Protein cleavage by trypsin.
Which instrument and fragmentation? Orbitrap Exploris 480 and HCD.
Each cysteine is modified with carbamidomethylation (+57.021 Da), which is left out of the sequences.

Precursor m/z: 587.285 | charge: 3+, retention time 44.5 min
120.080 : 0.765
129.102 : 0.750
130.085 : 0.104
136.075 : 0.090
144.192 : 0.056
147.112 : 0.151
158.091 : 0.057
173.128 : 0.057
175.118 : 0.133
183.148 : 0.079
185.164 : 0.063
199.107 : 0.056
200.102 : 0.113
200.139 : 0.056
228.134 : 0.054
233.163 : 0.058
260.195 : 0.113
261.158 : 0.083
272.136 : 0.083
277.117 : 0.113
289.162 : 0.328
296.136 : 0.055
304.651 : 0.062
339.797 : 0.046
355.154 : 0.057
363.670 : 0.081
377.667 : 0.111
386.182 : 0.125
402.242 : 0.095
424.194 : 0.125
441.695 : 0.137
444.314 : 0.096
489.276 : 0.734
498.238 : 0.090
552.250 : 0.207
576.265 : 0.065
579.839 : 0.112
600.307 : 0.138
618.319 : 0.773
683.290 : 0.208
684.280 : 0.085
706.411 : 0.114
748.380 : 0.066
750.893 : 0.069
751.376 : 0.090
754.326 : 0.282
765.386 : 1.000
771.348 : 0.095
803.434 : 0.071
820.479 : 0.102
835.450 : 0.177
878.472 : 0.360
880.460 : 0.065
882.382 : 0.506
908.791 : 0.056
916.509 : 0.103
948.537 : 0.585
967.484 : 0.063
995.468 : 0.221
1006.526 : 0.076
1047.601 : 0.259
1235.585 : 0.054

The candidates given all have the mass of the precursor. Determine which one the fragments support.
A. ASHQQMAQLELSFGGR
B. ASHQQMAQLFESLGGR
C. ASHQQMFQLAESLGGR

B
Looking at matched b and y ions, we get 15 for A, 18 for B and 9 for C.

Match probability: 90%
Explained peaks: y7 (765.386); y6 (618.319); Imm-F (120.080); y5 (489.276); b8 (882.382); y8 (878.472); y3 (289.162); b7 (754.326); b9 (995.468); b6 (683.290); b5 (552.250); y6-H2O (600.307); b8++ (441.695); y1 (175.118); b4 (424.194); int AQ (200.102); int FE (277.117); b7++ (377.667); y4 (402.242); b9++ (498.238); int LF (261.158); y3-NH3 (272.136); y9 (1006.526); int LF-CO (233.163); y1-NH3 (158.091); b3 (296.136); int LGG (228.134)